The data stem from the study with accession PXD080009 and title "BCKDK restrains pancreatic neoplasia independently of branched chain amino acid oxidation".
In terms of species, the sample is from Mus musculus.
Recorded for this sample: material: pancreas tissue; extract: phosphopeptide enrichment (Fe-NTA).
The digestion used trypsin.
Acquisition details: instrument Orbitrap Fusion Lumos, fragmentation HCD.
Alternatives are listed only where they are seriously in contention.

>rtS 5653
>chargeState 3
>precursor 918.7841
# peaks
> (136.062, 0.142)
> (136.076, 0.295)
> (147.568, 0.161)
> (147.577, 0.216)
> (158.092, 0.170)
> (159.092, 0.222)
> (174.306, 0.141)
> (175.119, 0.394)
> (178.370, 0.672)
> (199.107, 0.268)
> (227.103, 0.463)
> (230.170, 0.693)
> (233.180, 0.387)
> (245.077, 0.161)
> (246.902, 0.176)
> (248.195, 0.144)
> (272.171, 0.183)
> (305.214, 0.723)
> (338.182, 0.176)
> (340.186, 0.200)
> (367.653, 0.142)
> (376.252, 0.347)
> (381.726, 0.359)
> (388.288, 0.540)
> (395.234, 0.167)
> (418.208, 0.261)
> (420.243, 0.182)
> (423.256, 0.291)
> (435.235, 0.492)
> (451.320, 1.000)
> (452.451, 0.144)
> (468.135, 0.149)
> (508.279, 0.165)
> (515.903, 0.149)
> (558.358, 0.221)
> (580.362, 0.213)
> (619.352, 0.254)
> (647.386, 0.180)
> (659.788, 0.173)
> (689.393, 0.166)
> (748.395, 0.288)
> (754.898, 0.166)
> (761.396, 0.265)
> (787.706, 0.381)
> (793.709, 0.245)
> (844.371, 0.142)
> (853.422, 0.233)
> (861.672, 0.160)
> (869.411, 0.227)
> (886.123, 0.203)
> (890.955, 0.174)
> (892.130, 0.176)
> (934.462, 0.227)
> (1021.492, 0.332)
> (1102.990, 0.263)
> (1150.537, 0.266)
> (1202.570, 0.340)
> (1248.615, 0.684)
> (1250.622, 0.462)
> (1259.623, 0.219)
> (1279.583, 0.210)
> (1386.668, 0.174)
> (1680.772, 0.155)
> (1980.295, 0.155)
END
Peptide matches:
* (+304.21)-ALS(+79.97)EEK(+304.21)EEESGEEALPYR: firm, 99%
Mods: a TMTpro tag on the N-terminus, phosphorylation on S3 and a TMTpro tag on K6; Chemical formula: C103[13C]14H187N24[15N]4O45P; Calculated monoisotopic mass: 2753.3294 Da; Intensity explained: 28%; Bond coverage: 10 of 17; Measured neutral mass: 2753.330 Da; Residues whose order the peaks leave open: L2-E7, G11-E12, A14-L15
Annotated peaks:
136.08	imm(Y)
158.09	y1-NH3
175.12	y1
305.21	tag ion
338.18	y2
376.25	b1
418.21	y3-NH3
435.24	y3
558.36	b3-H3PO4
619.35	y5
689.39	b7-H3PO4 2+
748.40	y6
886.12	prec-H3PO4 3+
934.46	y8
1021.49	y9
1150.54	y10
1279.58	y11